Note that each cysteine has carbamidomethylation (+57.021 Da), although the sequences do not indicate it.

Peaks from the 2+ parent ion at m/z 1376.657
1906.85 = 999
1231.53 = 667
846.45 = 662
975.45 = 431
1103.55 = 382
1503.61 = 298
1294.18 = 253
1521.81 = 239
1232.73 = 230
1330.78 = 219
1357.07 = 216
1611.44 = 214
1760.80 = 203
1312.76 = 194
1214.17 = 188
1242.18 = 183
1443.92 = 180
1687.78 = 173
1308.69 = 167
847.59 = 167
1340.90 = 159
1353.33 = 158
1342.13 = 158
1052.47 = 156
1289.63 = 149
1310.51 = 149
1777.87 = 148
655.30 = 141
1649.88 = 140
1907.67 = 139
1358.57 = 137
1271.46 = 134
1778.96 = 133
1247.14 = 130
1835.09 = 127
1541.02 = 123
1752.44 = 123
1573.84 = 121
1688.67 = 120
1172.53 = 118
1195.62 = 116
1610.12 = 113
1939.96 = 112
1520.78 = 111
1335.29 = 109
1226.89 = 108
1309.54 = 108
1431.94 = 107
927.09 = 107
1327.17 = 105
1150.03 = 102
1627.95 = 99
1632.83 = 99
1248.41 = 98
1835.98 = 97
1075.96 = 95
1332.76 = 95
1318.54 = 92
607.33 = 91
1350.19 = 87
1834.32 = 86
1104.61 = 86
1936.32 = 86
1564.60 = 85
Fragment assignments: y7 = 846.45, y8 +E = 975.45, y9 +Q = 1103.55, y10 +Q = 1231.53, y11 +V = 1330.78, y12 +L = 1443.92, y14 +DE = 1687.78, y15 +F = 1835.09, b14 = 1521.81, b15 +Q = 1649.88, b16 +Q = 1777.87, b17 +E = 1906.85, y11-18 = 1312.76, b14-18 = 1503.61, b15-17 = 1632.83, b16-17 = 1760.80, y7+i = 847.59, y9+i = 1104.61, y14+i = 1688.67, b16+i = 1778.96, y15+i = 1835.98, b17+i = 1907.67
Assignment: SAQVTQSTDFDELVQQEPWLSSTR
Confidence in the match: probable, 90%
PTMs: none | Chemical formula: C118H182N32O44 | Bonds covered: 8 of 23 | Protein: ATP citrate synthase (KP509_10G055000, A0A8T2U1L2) | Residues: 31-54 | Taxon: Ceratopteris richardii | Neutral mass: 2751.299 Da | Stretches of unproven order: S1-D9, D11-E12, P18-R24

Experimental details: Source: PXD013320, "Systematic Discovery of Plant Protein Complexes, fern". In terms of species, the sample is from Ceratopteris richardii. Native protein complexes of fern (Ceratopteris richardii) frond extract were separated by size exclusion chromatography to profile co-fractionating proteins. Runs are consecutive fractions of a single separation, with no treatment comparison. The sample: run type: fraction series; material: frond extract; extract: native extract, size exclusion chromatography. Proteins were proteolysed with trypsin. These spectra were measured on Orbitrap Fusion. Fragment m/z values are accurate only to about 0.5.